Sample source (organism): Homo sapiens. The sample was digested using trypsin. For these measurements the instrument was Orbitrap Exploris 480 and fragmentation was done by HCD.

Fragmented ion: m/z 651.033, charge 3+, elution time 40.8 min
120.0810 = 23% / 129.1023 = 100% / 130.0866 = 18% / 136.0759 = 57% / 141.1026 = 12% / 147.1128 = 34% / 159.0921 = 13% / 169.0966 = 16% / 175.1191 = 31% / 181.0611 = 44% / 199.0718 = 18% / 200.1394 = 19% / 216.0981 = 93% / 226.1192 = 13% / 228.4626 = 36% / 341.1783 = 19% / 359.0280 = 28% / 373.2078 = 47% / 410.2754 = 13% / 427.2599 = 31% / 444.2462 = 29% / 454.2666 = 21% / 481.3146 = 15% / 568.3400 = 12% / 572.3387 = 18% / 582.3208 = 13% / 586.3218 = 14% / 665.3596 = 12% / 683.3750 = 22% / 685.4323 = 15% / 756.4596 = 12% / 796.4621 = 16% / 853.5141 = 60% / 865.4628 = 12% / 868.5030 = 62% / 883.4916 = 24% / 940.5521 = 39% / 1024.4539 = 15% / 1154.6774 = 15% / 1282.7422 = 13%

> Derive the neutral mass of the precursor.
The m/z less the proton mass (1.00728), all multiplied by 3, is 1950.077 Da.

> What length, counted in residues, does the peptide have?
18 residues.

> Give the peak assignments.
* 147.11 = y1 +K
* 373.21 = y3 +PE
* 444.25 = y4 +A
* 572.34 = y5 +K
* 685.43 = y6 +L
* 756.46 = y7 +A
* 853.51 = y8 +P
* 427.26 = y8(2+)
* 940.55 = y9 +S
* 1154.68 = y11 +TL
* 1282.74 = y12 +Q
* 868.50 = y16(2+)
* 216.10 = b2 +SQ
* 129.10 = y1-H2O
* 130.09 = y1-NH3
* 199.07 = b2-NH3
* 141.10 = int. PA-CO
* 169.10 = int. PA
* 200.14 = int. KA
* 226.12 = int. QP
* 410.28 = int. PALK
* 454.27 = int. PDKL
* 481.31 = int. PALKA
* 582.32 = int. PDKLQ
* 683.38 = int. PDKLQT

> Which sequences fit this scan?
  SQPDKLQTLSPALKAPEK (high)

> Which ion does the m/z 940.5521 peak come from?
m/z 940.5521 corresponds to y9, i.e. the last 9 residues (SPALKAPEK), charge 1+.

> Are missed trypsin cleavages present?
The peptide has 2, after K5 and K14.

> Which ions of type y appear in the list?
y1, y3, y4, y5, y6, y7, y8, y9, y11, y12 and y16.

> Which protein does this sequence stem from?
Origin recognition complex subunit 1 (ORC1, Q13415), residues 278 to 295.